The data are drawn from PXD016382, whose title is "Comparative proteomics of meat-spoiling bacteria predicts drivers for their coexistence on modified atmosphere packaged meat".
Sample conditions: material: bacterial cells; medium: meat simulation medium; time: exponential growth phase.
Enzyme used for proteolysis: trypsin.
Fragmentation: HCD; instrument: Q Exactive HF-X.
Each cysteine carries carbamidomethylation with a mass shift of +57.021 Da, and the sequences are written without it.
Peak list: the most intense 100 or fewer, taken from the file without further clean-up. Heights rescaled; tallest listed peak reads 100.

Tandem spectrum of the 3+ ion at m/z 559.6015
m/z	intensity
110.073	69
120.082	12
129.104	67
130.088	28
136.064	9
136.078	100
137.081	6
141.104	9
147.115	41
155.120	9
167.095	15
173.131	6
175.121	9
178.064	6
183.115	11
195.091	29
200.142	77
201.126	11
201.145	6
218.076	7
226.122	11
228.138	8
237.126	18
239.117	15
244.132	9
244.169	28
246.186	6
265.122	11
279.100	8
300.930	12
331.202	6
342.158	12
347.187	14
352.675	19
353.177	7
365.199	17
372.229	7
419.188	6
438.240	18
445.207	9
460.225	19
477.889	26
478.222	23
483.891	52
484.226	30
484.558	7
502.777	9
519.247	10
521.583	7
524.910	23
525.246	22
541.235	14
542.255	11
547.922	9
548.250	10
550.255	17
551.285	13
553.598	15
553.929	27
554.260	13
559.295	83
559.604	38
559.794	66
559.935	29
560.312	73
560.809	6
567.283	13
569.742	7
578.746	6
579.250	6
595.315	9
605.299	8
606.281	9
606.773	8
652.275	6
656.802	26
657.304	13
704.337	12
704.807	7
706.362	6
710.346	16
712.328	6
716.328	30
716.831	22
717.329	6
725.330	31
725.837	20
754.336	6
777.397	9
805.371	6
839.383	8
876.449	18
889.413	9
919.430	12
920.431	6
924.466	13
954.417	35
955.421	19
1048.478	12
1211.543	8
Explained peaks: 110.073 = immonium H, 120.082 = immonium F, 129.104 = y1-H2O, 130.088 = y1-NH3, 136.078 = immonium Y, 137.081 = immonium Y iso1, 147.115 = y1, 200.142 = a2, 201.145 = a2 iso1, 228.138 = b2, 237.126 = internal-TY-CO, 239.117 = internal-HT, 265.122 = internal-TY, 347.187 = b3-H2O, 352.675 = y6 2+, 353.177 = y6 2+ iso1, 365.199 = b3, 438.240 = y4, 460.225 = y9 2+, 483.891 = y13 3+, 484.226 = y13 3+ iso1, 484.558 = y13 3+ iso2, 521.583 = y14 3+, 550.255 = y5-NH3, 553.598 = prec-H2O 3+, 553.929 = prec-NH3 3+, 554.260 = prec-NH3 3+ iso1, 559.604 = prec 3+, 559.935 = prec 3+ iso1, 567.283 = y5, 606.281 = y11 2+, 656.802 = y12 2+, 657.304 = y12 2+ iso1, 704.337 = y6, 716.328 = y13-H2O 2+, 716.831 = y13-H2O 2+ iso1, 717.329 = y13-H2O 2+ iso2, 725.330 = y13 2+, 725.837 = y13 2+ iso1, 919.430 = y9, 920.431 = y9 iso1, 1048.478 = y10, 1211.543 = y11
Suggested sequence: NIHTYEGGTHESGFK
How sure: secure, 99%
Mods: none | Formula: C73H105N21O25 | Bonds covered: 10 of 14 | Cleavage: one end was not made by the enzyme